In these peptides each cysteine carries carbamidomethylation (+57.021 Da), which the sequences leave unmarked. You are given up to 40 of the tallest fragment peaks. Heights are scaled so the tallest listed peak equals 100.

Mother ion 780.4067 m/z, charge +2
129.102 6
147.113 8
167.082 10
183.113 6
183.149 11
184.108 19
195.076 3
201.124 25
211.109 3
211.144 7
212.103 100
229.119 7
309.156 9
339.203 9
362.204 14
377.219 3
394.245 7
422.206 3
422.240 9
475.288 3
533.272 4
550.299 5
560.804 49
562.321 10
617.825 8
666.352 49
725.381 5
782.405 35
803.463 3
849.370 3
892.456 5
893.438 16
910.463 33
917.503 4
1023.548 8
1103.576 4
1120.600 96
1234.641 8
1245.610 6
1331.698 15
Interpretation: EVPNPIQGYSISQK (99%)
Formula: C69H110N18O23
Mass error: -0.2 ppm
Cleavages seen: 11 of 13
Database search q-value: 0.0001
Protein match: Exopolyphosphatase (ppx, P74663)
Residues: 242-255
Taxon: Synechocystis sp.
Precursor neutral mass: 1558.799 Da
Residues whose order the peaks leave open: E1-V2, S12-Q13
Matched peaks:
129.102 6 [y1-H2O]
147.113 8 [y1]
167.082 10 [none]
183.113 6 [none]
183.149 11 [int(PI-CO)]
184.108 19 [int(PN-CO)]
195.076 3 [none]
201.124 25 [a2]
211.109 3 [b2-H2O]
211.144 7 [int(PI)]
212.103 100 [int(PN)]
229.119 7 [b2]
309.156 9 [int(PNP)]
339.203 9 [int(PIQ)]
362.204 14 [y3]
377.219 3 [none]
394.245 7 [none]
422.206 3 [b4-H2O]
422.240 9 [int(PNPI)]
475.288 3 [y4]
533.272 4 [none]
550.299 5 [int(PNPIQ)]
560.804 49 [y10²⁺]
562.321 10 [y5]
617.825 8 [y11²⁺]
666.352 49 [y12²⁺]
725.381 5 [y6]
782.405 35 [y7]
803.463 3 [none]
849.370 3 [none]
892.456 5 [y8-H2O]
893.438 16 [y8-NH3]
910.463 33 [y8]
917.503 4 [none]
1023.548 8 [y9]
1103.576 4 [y10-NH3]
1120.600 96 [y10]
1234.641 8 [y11]
1245.610 6 [none]
1331.698 15 [y12]

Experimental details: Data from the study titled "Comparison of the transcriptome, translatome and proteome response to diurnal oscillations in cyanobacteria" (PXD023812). This sample is of Synechocystis sp. PCC 6803 substr. GT-I origin. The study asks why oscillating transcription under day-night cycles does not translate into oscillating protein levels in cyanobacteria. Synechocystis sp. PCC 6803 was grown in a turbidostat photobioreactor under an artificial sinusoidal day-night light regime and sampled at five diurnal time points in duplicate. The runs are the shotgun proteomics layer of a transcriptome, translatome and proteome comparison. Conditions of this sample: strain: PCC 6803 substrain GT-I; material: cells; medium: BG-11; setting: turbidostat photobioreactor, artificial day-night light regime, 7% CO2. Protein cleavage by trypsin. Spectra from Q Exactive HF, fragmentation method HCD.